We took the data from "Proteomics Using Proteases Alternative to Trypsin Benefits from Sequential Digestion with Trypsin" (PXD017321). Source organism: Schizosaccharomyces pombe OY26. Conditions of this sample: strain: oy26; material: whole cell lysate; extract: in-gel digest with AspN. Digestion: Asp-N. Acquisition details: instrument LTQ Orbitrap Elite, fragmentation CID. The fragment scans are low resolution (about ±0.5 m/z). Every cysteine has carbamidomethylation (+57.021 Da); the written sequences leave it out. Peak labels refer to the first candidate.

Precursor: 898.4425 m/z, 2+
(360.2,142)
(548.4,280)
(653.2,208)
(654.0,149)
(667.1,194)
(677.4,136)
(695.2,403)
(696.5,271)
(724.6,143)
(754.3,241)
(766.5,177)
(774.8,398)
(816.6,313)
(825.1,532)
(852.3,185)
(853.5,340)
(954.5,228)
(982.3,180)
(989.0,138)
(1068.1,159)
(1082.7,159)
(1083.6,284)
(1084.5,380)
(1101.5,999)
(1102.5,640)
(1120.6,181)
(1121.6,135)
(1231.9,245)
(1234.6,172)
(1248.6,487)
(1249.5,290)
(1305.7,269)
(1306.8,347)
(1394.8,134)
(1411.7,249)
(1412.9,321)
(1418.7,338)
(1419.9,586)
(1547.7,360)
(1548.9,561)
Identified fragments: 1101.5 [y10] | 1248.6 [y11] | 1411.7 [y12] | 548.4 [b5] | 695.2 [b6] | 1120.6 [b10] | 1234.6 [b11] | 1305.7 [b12] | 1418.7 [b13] | 1547.7 [b14] | 825.1 [b15^2] | 360.2 [y3-18] | 1083.6 [y10-18] | 1084.5 [y10-17] | 677.4 [b6-18] | 1102.5 [y10 iso1] | 1121.6 [b10 iso1] | 1249.5 [y11 iso1]
Best match: DGVIYFPKEANALETE
Probability correct: 99%
Mods: none
Chemical formula: C81H122N18O28
Calculated mass: 1794.8676 Da
Precursor mass error: +1.6 ppm
Share of listed intensity explained: 53%
Bond coverage: 9 of 15
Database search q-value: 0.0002
Protein match: 26S proteasome regulatory subunit rpn12 (rpn12, P50524)
Taxon: Schizosaccharomyces pombe
Measured neutral mass: 1794.870 Da